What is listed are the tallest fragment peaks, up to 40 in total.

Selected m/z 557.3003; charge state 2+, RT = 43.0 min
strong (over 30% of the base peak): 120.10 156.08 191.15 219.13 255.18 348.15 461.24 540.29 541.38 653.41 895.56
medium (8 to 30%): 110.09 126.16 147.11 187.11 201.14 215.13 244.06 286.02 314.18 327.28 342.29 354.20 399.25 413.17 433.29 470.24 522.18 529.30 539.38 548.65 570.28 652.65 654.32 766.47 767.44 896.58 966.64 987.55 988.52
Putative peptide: FAELLGEVVH - near certain
Mods: none
Chemical formula: C52H80N12O15
Precursor mass error: -0.5 ppm
Share of listed intensity explained: 69%
Bond coverage: 8 of 9
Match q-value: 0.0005
From protein: Rubrerythrin (Ccel_0902, B8I8P1)
Location: 109-118
Precursor neutral mass: 1112.586 Da
Order not shown by the fragments: G6-E7
Peak assignments:
Imm-H	110.09
y1	156.08
a2	191.15
b2-H2O	201.14
b2	219.13
y2	255.18
y6(2+)	327.28
b3	348.15
y3	354.20
a4	433.29
b4	461.24
y5	540.29
y5 13C	541.38
p-H2O(2+)	548.65
y6	653.41
y6 13C	654.32
y7	766.47
y7 13C	767.44
y8	895.56
y8 13C	896.58
y9	966.64

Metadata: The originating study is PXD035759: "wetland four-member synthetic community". A four-species synthetic wetland community (cellulolytic fermenter, sulfate reducer, hydrogenotrophic and acetoclastic methanogens) was grown on cellulose for 7 days, with or without daily sulfate addition, to study cross-feeding and the response to sulfate intrusion. Conditions of this sample: organism: Ruminiclostridium cellulolyticum + Desulfovibrio vulgaris + Methanospirillum hungatei + Methanosaeta concilii; strain: H10 + Hildenborough + JF-1 + GP6; material: cells (quad-culture cell pellet); medium: modified VM medium with 10 g/L cellulose. Protease: trypsin. Spectra were recorded on LTQ Orbitrap Elite using HCD fragmentation. Low-resolution MS/MS; allow 0.5 m/z on fragment masses.